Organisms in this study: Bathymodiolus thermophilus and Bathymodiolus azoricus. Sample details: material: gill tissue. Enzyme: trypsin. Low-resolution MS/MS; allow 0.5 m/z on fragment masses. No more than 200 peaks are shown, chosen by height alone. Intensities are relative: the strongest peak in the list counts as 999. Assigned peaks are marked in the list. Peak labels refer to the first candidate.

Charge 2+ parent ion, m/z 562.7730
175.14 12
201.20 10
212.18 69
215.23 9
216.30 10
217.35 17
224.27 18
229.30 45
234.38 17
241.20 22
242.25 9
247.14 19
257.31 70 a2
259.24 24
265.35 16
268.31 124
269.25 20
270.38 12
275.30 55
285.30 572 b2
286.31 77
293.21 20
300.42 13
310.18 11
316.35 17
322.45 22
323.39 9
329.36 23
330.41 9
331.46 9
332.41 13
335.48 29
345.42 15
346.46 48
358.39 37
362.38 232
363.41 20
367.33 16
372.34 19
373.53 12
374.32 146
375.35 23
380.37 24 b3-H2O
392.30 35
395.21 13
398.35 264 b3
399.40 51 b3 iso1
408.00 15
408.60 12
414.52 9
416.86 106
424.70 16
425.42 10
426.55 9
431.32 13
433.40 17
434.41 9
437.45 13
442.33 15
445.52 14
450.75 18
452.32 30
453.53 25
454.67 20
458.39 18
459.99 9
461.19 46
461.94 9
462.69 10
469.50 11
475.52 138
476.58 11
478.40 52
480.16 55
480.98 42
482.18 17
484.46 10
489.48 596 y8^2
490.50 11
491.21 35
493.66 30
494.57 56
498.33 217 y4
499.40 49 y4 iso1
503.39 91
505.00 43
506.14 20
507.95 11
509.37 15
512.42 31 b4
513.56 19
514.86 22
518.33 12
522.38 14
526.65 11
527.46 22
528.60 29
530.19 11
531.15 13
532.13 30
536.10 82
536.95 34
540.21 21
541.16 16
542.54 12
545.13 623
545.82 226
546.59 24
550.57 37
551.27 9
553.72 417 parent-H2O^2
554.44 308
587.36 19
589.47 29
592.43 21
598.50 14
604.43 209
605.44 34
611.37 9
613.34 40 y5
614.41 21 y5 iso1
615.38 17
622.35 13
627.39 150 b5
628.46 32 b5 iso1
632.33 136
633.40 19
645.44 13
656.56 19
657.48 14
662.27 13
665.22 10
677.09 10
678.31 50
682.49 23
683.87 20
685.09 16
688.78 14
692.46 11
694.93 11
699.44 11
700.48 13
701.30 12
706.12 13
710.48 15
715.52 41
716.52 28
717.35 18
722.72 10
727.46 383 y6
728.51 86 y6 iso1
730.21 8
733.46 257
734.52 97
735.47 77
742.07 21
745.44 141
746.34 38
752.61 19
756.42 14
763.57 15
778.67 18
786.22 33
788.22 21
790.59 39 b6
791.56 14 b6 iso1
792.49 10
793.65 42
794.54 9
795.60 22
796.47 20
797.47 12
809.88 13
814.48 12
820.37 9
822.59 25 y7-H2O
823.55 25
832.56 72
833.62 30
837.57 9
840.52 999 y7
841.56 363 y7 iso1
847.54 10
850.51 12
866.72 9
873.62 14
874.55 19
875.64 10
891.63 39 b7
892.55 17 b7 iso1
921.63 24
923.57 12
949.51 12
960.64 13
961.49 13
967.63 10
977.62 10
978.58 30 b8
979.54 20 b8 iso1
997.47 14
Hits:
* FHLNDYTSK (confidence 99%)
Modifications: none; Formula: C51H73N13O16; Calculated monoisotopic mass: 1123.5298 Da; Matched intensity: 42%; Backbone bonds with an ion: 8 of 8; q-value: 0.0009; Precursor neutral mass: 1123.531 Da